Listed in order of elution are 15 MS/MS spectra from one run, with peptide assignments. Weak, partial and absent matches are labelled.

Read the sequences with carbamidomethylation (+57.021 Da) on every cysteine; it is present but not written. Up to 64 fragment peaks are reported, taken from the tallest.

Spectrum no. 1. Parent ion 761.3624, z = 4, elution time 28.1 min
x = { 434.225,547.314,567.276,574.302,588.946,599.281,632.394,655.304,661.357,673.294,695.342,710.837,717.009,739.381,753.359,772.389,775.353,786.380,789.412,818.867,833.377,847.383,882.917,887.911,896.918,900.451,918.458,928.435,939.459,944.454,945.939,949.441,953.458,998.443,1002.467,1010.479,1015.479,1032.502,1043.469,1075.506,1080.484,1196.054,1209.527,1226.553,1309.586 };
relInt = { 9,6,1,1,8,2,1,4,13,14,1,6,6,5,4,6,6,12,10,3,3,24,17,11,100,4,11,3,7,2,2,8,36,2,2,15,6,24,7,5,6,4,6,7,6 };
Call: no peptide assigned

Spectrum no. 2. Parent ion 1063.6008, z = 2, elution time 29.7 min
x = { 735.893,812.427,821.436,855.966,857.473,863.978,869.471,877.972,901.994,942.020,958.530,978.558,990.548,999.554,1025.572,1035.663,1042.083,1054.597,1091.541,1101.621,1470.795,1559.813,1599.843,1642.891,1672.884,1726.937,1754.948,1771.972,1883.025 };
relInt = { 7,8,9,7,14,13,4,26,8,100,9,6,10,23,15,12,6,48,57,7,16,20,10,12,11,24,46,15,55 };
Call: not identified

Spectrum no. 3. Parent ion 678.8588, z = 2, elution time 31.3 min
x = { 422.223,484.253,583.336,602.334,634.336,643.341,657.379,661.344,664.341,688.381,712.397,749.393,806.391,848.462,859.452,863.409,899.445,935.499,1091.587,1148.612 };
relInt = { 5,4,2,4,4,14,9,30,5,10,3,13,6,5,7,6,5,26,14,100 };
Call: unidentified

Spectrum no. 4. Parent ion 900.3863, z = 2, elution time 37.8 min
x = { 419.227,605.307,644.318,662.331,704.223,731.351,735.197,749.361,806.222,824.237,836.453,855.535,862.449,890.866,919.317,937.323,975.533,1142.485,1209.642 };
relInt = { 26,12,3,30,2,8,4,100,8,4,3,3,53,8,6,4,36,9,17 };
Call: no confident match

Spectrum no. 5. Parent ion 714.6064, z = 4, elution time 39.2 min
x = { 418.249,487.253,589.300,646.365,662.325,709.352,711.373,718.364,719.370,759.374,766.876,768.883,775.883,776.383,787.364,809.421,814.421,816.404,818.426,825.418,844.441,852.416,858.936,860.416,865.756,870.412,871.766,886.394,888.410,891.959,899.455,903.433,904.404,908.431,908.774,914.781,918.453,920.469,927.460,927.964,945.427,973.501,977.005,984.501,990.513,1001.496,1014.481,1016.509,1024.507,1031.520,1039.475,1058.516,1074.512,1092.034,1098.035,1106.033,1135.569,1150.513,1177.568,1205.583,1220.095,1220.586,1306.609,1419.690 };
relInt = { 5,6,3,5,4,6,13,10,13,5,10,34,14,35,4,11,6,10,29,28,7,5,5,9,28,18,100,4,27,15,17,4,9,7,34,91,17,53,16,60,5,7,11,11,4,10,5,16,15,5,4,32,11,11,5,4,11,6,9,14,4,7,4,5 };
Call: unknown

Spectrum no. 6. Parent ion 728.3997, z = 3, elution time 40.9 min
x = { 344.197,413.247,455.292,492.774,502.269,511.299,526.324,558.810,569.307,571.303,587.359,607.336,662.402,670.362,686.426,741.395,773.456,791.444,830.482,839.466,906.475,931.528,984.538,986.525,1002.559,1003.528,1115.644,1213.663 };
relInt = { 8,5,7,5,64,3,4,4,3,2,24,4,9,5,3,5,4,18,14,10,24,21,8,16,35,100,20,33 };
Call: GVRLLSETNPLTGDQGEIRK (about even, 60%)
Interpreted peaks: y9+ (1003.53); y9++ (502.27); y10++ +L (558.81); y11+ +P (1213.66); y11++ (607.34); b8-NH3+ (839.47)

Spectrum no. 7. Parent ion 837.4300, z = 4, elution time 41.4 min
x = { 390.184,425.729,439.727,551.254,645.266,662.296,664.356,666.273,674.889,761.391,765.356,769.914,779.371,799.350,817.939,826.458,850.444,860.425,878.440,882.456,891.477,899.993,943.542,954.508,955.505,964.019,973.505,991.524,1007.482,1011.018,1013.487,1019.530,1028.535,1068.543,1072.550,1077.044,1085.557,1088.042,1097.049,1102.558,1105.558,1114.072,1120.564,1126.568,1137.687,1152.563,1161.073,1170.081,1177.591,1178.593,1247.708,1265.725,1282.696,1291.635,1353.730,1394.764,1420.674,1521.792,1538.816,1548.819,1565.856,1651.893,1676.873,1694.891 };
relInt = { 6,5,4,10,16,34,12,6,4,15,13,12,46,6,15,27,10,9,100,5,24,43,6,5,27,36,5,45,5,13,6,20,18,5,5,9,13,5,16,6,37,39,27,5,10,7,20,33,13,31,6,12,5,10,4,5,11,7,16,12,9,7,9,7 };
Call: not identified

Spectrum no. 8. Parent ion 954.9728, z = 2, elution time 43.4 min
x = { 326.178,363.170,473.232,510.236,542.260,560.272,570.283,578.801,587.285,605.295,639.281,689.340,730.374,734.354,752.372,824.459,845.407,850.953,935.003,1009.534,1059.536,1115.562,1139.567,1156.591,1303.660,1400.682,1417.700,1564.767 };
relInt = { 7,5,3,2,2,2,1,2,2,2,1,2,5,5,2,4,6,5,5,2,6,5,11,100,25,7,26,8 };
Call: no confident match

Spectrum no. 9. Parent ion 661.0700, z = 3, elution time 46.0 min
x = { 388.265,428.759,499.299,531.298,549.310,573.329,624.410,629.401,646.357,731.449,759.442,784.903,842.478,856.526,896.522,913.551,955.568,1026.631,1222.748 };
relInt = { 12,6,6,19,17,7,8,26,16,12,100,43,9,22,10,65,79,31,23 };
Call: LPPGPSPLPVIGNLLQLQK (highly likely, 90%)
Mods: none
Interpreted peaks: y5+ (629.40); y7+ +NL (856.53); y8+ +G (913.55); y9+ +I (1026.63); y11+ +PV (1222.75); b6+ (549.31); b7+ +P (646.36); b8+ +L (759.44); b10+ +PV (955.57); y8-NH3+ (896.52); b6-H2O+ (531.30); a8+ (731.45)

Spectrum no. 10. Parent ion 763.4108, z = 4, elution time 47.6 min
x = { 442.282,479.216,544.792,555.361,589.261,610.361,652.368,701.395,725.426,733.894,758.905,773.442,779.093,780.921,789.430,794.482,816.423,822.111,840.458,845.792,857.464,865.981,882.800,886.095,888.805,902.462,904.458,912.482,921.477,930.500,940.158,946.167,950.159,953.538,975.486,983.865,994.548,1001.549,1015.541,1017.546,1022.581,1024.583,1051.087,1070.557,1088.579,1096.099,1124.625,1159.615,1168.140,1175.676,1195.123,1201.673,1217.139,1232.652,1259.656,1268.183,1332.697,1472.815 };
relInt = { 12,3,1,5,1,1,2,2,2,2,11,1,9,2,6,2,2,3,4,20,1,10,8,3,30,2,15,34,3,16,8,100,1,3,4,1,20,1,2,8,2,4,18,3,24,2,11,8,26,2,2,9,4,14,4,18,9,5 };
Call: TLTAEAESFLKEGIQEQLERFLLQEK (almost certain, 99%)
Mods: none
Interpreted peaks: y9+ (1175.68); y10++ +Q (652.37); y12++ +QE (780.92); y14++ +GI (865.98); y15++ +E (930.50); y16++ +K (994.55); y17++ +L (1051.09); y18++ +F (1124.63); y19++ +S (1168.14); y19+++ (779.09); y20++ +E (1232.65); y20+++ (822.11); y21++ +A (1268.18); y21+++ (845.79); y22++ +E (1332.70); y22+++ (888.81); y23+++ +A (912.48); y24+++ +T (946.17); y25+++ +L (983.87); y14-NH3++ (857.46); y19-NH3++ (1159.62); y21-NH3++ (1259.66); prec-H2O++++ (758.91)
Likely co-fragmented peptide: SVYEPLQTGLIAIDSM(ox)IPIGR (3+, m/z 763.75): y4+ (442.28); b4+ (479.22); y5+ (555.36); y7+ (789.43); y8+ (904.46); b9+ (975.49); y9+ (1017.55); y10+ (1088.58); y14+ (1472.82)

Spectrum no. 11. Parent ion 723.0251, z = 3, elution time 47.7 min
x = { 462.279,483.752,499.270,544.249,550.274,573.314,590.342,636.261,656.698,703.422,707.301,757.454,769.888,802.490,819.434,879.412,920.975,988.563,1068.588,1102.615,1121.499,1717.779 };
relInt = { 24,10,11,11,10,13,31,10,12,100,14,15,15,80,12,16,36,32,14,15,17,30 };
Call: ATQQDYSEAANWVIQLMAK (highly likely, 90%)
Mods: none
Interpreted peaks: y4+ (462.28); y5+ +Q (590.34); y6+ +I (703.42); y7+ +V (802.49); y8+ +W (988.56); y9+ +N (1102.62); b6+ (707.30); y5-NH3+ (573.31)

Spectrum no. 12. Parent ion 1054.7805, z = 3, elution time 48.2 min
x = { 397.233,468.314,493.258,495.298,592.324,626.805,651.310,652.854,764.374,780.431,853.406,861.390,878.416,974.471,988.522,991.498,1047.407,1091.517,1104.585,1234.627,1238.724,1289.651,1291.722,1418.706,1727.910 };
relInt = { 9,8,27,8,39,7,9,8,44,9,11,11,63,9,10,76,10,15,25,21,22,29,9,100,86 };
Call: unknown
Some peaks fit a peptide that may have been co-isolated: FSNYEAWLSDPTHIGPSAQVVWPIVGQEILNGDVGGGFR (4+, m/z 1054.03): y6+ (592.32); y8+ (764.37); y9+ (878.42); y10+ (991.50); y11+ (1104.59); y14+ (1418.71); y17+ (1727.91)

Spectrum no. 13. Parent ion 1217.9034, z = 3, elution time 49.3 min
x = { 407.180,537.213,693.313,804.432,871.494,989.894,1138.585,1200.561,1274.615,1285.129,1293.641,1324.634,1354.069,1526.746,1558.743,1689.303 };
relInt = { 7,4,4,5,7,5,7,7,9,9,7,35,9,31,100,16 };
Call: FQMEPNTGVTFDDVAGVDEAKQDFM(ox)EVVEFLK (about even, 60%)
Interpreted peaks: y21++ (1200.56); y23++ +TF (1324.63); y28++ (1558.74); b3+ +FQM (407.18); y28-CH4SO++ (1526.75)

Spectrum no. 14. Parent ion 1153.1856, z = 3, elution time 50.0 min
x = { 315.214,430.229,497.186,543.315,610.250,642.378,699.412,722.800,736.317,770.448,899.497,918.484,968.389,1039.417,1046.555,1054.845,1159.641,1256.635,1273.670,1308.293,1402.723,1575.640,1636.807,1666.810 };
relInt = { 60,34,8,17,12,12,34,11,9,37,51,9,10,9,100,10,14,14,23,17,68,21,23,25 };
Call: IM(ox)FSDWENGYNAMTDTYENLFEAGVIDPAK (highly likely, 85%)
Mods: oxidation on M2
Interpreted peaks: y4+ (430.23); y5+ +I (543.32); y6+ +V (642.38); y7+ +G (699.41); y8+ +A (770.45); y9+ +E (899.50); y10+ +F (1046.56); y11+ +L (1159.64); y12+ +N (1273.67); y13+ +E (1402.72); y15+ +TY (1666.81); b5+ (610.25); b8+ +WEN (1039.42); b13+ (1575.64); y12-NH3+ (1256.64)

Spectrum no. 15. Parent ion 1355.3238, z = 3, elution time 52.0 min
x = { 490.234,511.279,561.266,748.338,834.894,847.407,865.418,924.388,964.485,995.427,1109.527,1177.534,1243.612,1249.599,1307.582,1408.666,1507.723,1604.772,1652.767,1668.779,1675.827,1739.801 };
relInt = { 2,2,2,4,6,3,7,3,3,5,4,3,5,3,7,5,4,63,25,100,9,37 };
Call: GAMEYTIVVAETADSPATLQYLAPYTGAALAEYFM(ox)YR (about even, 60%)
Interpreted peaks: y6+ (924.39); y7+ +A (995.43); y12+ (1408.67); y14+ +PY (1668.78); y14++ (834.89); y15+ +A (1739.80); b8+ (865.42); b9+ +V (964.49); y11-CH4SO+ (1243.61); y13-CH4SO+ (1507.72); y14-CH4SO+ (1604.77); y15-CH4SO+ (1675.83); b7-H2O+ (748.34); b8-H2O+ (847.41); int. PYTGA (490.23); int. PYTGAA (561.27)

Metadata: Species: Arabidopsis thaliana. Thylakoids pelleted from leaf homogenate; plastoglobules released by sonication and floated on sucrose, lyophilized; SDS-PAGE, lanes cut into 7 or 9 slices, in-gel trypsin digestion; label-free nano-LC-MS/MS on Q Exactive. Experimental condition: strain: Col-0; time: 2.5 weeks growth; medium: soil, 16 hour photoperiod. Digestion: trypsin. The mass spectrometer was Q Exactive.